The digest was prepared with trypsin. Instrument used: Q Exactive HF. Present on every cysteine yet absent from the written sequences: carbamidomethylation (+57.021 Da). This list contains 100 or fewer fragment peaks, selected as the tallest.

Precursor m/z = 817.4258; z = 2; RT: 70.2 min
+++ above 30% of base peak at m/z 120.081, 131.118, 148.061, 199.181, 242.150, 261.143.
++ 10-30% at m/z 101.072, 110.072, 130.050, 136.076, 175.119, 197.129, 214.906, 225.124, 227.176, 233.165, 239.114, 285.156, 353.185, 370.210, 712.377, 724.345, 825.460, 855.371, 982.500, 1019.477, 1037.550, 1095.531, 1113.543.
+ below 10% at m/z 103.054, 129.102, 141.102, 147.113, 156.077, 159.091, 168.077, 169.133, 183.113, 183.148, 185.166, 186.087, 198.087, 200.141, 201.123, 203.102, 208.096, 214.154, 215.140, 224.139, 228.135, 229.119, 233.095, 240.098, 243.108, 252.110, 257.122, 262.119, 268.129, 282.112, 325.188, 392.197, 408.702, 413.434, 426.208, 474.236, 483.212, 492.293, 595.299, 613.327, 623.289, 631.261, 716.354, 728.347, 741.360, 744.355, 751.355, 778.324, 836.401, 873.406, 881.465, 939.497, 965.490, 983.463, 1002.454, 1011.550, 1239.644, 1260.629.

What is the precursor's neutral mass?
1632.837 Da = 2 × (m/z − 1.00728).

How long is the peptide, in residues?
Residues: 13.

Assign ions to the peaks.
148.06 y1; 261.14 y2; 242.15 b2; 370.21 b3; 881.47 b7; 982.50 b8; 1113.54 b9; 1260.63 b10; 130.05 y1-H2O; 224.14 b2-H2O; 225.12 b2-NH3; 353.19 b3-NH3; 613.33 b5-NH3; 965.49 b8-NH3; 1095.53 b9-H2O; 214.15 a2; 199.18 IL-CO internal; 227.18 IL internal; 233.10 TM internal; 239.11 HT internal; 252.11 NH internal; 257.12 QQ internal; 262.12 FN internal; 392.20 MFI internal; 101.07 imm. Q; 110.07 imm. H; 120.08 imm. F

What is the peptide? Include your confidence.
LQQLFNHTMFILE, 99%

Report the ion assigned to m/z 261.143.
For m/z 261.143, the assignment is y2: the last 2 residues (LE), charge 1+.

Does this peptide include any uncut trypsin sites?
Count: 0.

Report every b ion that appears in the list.
b2, b3, b7, b8, b9 and b10.

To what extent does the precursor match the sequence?
Expected m/z 817.4240; deviation +2.2 ppm.